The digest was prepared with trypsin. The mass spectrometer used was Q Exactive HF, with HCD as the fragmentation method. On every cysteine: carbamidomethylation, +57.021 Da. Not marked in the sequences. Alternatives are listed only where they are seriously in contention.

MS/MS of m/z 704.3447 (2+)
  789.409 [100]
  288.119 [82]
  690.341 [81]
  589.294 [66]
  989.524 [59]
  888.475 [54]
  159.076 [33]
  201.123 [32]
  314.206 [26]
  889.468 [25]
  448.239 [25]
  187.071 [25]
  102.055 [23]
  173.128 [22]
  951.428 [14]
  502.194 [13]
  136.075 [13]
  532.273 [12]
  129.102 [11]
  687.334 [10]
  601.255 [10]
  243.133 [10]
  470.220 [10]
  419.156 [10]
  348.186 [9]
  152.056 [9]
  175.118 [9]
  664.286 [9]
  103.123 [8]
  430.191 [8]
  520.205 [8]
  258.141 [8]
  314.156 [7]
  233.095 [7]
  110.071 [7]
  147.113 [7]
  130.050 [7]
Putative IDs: {"TGEMTVVTGPSGSGK": "very high, 99%"}
Mods: none
Formula: C57H98N16O23S
Theoretical neutral mass: 1406.6711 Da
Share of listed intensity explained: 77%
Backbone bonds with an ion: 10 of 14
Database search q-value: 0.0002
Neutral mass: 1406.675 Da
Stretches of unproven order: T1-G2, P10-S11, G12-G14
Matched peaks:
  789.409 y9
  288.119 b3
  690.341 y8
  589.294 y7
  989.524 y11
  888.475 y10
  159.076 b2
  201.123 int TV
  187.071 int GE
  102.055 imm E
  173.128 int TV-CO
  502.194 b5-H2O
  532.273 y6
  129.102 y1-H2O
  601.255 b6-H2O
  419.156 b4
  348.186 y4
  520.205 b5
  233.095 int MT
  147.113 y1